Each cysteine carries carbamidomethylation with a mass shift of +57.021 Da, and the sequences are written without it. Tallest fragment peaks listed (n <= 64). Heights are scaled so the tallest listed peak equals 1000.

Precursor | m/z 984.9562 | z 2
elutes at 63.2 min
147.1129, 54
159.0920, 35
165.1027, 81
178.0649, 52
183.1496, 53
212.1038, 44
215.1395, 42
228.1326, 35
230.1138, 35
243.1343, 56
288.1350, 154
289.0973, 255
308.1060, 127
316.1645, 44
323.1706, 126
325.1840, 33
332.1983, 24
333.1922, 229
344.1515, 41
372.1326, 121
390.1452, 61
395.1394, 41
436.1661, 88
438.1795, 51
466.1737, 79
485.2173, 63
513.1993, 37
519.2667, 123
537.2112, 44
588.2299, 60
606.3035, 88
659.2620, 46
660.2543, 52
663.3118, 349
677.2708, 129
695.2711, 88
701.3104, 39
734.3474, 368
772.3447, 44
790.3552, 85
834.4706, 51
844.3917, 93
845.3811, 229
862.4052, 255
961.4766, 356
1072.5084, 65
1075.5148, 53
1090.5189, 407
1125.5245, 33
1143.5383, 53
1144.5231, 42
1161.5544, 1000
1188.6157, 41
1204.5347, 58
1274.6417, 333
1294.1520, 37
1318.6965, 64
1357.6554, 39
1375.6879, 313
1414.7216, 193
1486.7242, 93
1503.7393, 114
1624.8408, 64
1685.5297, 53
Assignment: ASFCQTIAEVQAGSGEWK (prob. 0.99)
Monoisotopic mass: 1967.9047 Da | Error: -3.5 ppm | Matched intensity: 76% | Backbone bonds with an ion: 11 of 17 | From protein: Cytochrome c oxidase subunit 4 (COX4, Q9VIQ8) | Residues: 97-114 | Taxon: Drosophila melanogaster
Peak annotations:
147.1129 y1
159.0920 W immonium
212.1038 QT-H2O internal
215.1395 TI internal
228.1326 VQ internal
230.1138 QT internal
288.1350 b3-H2O
289.0973 CQ internal
308.1060 FC internal
316.1645 y2-NH3
333.1922 y2
372.1326 CQT-H2O internal
390.1452 CQT internal
395.1394 SFC internal
436.1661 FCQ internal
438.1795 a4
466.1737 b4
537.2112 FCQT internal
663.3118 y6
677.2708 b6-H2O
734.3474 y7
790.3552 b7-H2O
844.3917 y8-H2O
845.3811 y8-NH3
862.4052 y8
961.4766 y9
1072.5084 y10-H2O
1090.5189 y10
1143.5383 y11-H2O
1144.5231 y11-NH3
1161.5544 y11
1274.6417 y12
1375.6879 y13
1486.7242 y14-NH3
1503.7393 y14

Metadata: Species of origin: Drosophila melanogaster. The sample: material: flight muscle. Protease used: trypsin. Spectra were recorded on Q Exactive HF using HCD fragmentation.